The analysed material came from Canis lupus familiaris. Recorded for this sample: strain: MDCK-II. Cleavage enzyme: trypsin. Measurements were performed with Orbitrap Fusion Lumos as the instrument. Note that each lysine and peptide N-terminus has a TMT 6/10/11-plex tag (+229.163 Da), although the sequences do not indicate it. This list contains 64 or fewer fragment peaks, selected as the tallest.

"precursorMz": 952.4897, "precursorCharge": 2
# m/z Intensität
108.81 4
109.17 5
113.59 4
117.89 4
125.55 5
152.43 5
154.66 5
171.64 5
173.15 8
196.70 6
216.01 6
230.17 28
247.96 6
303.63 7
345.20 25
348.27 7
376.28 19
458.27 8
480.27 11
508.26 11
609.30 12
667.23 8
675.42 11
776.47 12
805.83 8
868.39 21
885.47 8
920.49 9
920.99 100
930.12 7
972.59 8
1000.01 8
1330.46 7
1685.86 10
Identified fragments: 376.28 y1+ +K, 675.42 y4+ +GEL, 776.47 y5+ +T, 345.20 b1+ +D, 508.26 b2+ +Y, 609.30 b3+ +T, 868.39 b6+ +SGD, 972.59 y7-CH4SO+, 480.27 a2+, 920.49 parent-CH4SO++, 230.17 cleaved tag
Likeliest peptide: DYTSGDM[Oxidation]LTGELK [99%]
Mods: oxidation on M7
Calculated mass: 1902.9650 Da
Precursor mass error: -0.1 ppm
Backbone bonds with an ion: 7 of 12
Protein: Tryptophan--tRNA ligase, cytoplasmic (WARS1, A0A8C0MJL8)
Protein positions: 424-436
Neutral mass: 1902.965 Da
Stretches of unproven order: S4-D6, M7-L8, G10-L12